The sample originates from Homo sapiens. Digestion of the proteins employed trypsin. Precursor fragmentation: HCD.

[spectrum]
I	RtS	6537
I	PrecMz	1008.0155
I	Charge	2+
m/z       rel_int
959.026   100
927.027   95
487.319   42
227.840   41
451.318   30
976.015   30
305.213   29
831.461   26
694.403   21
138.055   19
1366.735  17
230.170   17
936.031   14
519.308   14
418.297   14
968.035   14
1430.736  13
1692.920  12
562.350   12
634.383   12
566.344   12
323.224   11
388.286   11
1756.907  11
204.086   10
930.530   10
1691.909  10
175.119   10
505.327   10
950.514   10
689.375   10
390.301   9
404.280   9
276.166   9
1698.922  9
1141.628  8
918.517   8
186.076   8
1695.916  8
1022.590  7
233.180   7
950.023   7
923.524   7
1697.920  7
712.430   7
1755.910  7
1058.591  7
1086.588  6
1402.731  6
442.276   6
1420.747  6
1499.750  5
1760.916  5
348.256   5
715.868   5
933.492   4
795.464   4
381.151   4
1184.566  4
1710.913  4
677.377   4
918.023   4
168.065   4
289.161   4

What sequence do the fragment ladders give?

The precursor ion (m/z 1008.0155, charge 2+) has a neutral mass of 2014.016 Da.

y-ion ladder, read starting at the C-terminus, from H2O plus a proton (19.018):
y1 451.318: +432.300 = K(+304.21)
y2 566.344: +115.026 = D
y3 694.403: +128.059 = Q
y4 831.461: +137.058 = H
y5 930.530: +99.069 = V
y6 1058.591: +128.061 = Q
y ion 1430.736: +372.145 = a gap consistent with W + W
Last y ion to MH+: 584.29 = a stretch of undetermined residues

b series | from N-terminus | start H+ (1.007):
b1 418.297: +417.290 = L/I with the terminal +304.21
b ion 1184.566: +766.269 = a stretch of undetermined residues

Joining the ladders at b 418.297 and y 1430.736: 167.00 = S(+79.97)

The steps fix [TMTpro]-LS[Phospho]{372.145}QVHQDK[TMTpro], where a mass stands for residues that they leave open. Read L as L or I.

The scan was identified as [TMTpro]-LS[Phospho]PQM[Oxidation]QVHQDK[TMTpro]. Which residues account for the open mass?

PQM[Oxidation] accounts for the 372.145 gap (calc. 372.147).
The peptide's calculated mass is 2014.020 Da.

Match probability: 0.99
Explained peaks:
305.213,whole tag
381.151,HQD internal
390.301,a1
418.297,b1
451.318,y1
487.319,b2-H3PO4
566.344,y2
677.377,y3-NH3
694.403,y3
712.430,b4-H3PO4
715.868,y9 2+
831.461,y4
930.530,y5
959.026,p-H3PO4 2+
976.015,p-CH4SO 2+
1058.591,y6
1086.588,b7-H3PO4
1141.628,y7-CH4SO
1184.566,b7
1366.735,y9-CH4SO
1430.736,y9
1499.750,y10-H3PO4